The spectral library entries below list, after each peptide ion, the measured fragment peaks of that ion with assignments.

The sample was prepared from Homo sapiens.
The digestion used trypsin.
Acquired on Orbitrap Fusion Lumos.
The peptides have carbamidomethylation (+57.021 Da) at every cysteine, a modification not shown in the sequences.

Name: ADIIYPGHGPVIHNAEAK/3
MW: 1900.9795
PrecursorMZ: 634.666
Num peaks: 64
159.076 9 a2
175.118 10
185.091 7
187.071 13 b2
195.087 9 int(GH)
199.107 14
199.180 17 int(II-CO)
201.123 10 y2-NH3
213.087 6
218.149 21 y2
227.102 38
227.175 10 int(II)
246.181 10
249.159 14 int(IY-CO)
260.196 9
261.157 19
272.160 8 a3
277.154 16 int(IY)
280.104 9
292.140 14 int(PGH)
300.155 56 b3
326.171 17
342.178 16
349.162 11 int(PGHG)
350.134 6
374.239 13
376.222 13
385.246 8 a4
413.240 11 b4
463.219 6
497.250 7
518.282 9 y10^2
532.274 15 y5
555.277 14
572.286 6
576.844 15
586.812 28 y11^2
590.796 8
597.805 9
615.323 11 y12^2
617.344 8
636.810 9
654.843 17 y13-H2O^2
663.849 100 y13^2
669.332 20 y6
730.386 12
736.373 8 y14-H2O^2
745.380 56 y14^2
782.415 9 y7
801.926 8 y15^2
802.420 13
827.496 11
828.500 25
942.470 36
978.537 27 y9
980.515 6
1022.528 9
1035.557 44 y10
1041.526 7
1109.556 8
1172.612 6 y11
1229.626 10
1326.687 10 y13
1327.688 11 y13 isotope
Confidence in the match: 99%